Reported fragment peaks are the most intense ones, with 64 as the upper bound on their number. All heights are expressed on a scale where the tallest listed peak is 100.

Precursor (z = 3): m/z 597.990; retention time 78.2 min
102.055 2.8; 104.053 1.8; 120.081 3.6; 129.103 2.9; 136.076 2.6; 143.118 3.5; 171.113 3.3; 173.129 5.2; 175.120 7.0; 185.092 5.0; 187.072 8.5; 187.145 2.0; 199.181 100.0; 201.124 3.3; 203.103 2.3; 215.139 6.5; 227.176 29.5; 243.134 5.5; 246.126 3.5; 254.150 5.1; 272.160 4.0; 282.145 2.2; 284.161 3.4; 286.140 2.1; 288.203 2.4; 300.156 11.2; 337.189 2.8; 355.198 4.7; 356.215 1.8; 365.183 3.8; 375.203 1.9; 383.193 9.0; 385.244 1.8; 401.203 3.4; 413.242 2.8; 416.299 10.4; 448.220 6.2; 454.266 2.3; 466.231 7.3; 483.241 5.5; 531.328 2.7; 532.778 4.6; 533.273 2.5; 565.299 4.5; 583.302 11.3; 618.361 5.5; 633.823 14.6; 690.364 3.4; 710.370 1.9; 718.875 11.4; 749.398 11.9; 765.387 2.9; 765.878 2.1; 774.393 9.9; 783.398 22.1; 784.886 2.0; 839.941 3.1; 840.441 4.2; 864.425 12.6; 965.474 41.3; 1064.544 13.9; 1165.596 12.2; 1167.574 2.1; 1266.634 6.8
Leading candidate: IIEGLTTVTDMSDKLR (confidence 99%)
Backbone bonds with an ion: 15 of 15; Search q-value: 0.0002; From protein: Uncharacterized protein (MARPO_0112s0050, A0A2R6WC40)
Peak labels:
175.12,y1
288.20,y2
416.30,y3
531.33,y4
618.36,y5
749.40,y6
375.20,y6^2
864.43,y7
965.47,y8
483.24,y8^2
1064.54,y9
532.78,y9^2
1165.60,y10
583.30,y10^2
1266.63,y11
633.82,y11^2
690.36,y12^2
718.88,y13^2
783.40,y14^2
839.94,y15^2
227.18,b2
356.22,b3
413.24,b4
710.37,y13-17^2
774.39,y14-18^2
199.18,a2
385.24,a4
143.12,internal-GL-28
171.11,internal-GL
173.13,internal-TV-28
185.09,internal-TT-18
187.07,internal-EG
187.15,internal-LT-28
201.12,internal-TV
203.10,internal-TT
215.14,internal-LT
243.13,internal-IE
254.15,internal-GLT-18
272.16,internal-GLT
282.15,internal-IEG-18
300.16,internal-IEG
401.20,internal-EGLT
102.06,immonium E
104.05,immonium M
840.44,y15^2 M+1

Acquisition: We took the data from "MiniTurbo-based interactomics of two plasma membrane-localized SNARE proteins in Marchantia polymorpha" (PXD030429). The sample is from Marchantia polymorpha. The study sets up miniTurbo-based proximity biotin labelling in the liverwort Marchantia polymorpha, using the plasma membrane SNARE proteins MpSYP12A and MpSYP13B as baits. Streptavidin pulldowns are compared with a Myc co-immunoprecipitation approach to identify candidate interactors of each SNARE. The digesting enzyme was trypsin. Mass spectrometer: Q Exactive. Fragmentation method: HCD.